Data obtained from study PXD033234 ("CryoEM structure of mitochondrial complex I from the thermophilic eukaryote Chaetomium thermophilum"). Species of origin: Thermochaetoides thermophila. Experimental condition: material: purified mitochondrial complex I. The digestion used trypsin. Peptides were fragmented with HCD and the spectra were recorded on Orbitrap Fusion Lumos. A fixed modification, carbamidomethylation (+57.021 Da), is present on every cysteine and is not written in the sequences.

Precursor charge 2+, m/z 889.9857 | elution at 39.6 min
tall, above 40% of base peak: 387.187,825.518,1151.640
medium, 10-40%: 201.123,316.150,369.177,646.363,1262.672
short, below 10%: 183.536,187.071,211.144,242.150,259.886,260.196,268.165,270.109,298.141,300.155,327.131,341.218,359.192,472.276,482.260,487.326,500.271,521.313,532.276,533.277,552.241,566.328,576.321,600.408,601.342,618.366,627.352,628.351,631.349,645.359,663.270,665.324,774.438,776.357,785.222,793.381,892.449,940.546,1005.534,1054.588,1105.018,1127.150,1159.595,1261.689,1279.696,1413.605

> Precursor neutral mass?
The value is 1777.957 Da, the product of (m/z − 1.00728) and 2.

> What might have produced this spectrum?
SIDAIQPNDPQLQVIK
Estimated probability: 99%

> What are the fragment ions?
internal DA	187.071
b2	201.123
internal IQ	242.150
y2	260.196
b3-H2O	298.141
internal IDA	300.155
b3	316.150
internal PND	327.131
internal LQV	341.218
a4	359.192
b4-H2O	369.177
b4	387.187
a5	472.276
b5-H2O	482.260
y4	487.326
b5	500.271
internal PNDPQ	552.241
internal PQLQV	566.328
y10++	576.321
y5	600.408
y11-H2O++	631.349
internal PNDPQL	665.324
y7	825.518
y8	940.546
y9	1054.588
y10	1151.640
y11-H2O	1261.689
y11-NH3	1262.672
y11	1279.696

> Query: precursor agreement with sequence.
The calculated m/z comes out at 889.9860, for an error of -0.3 ppm.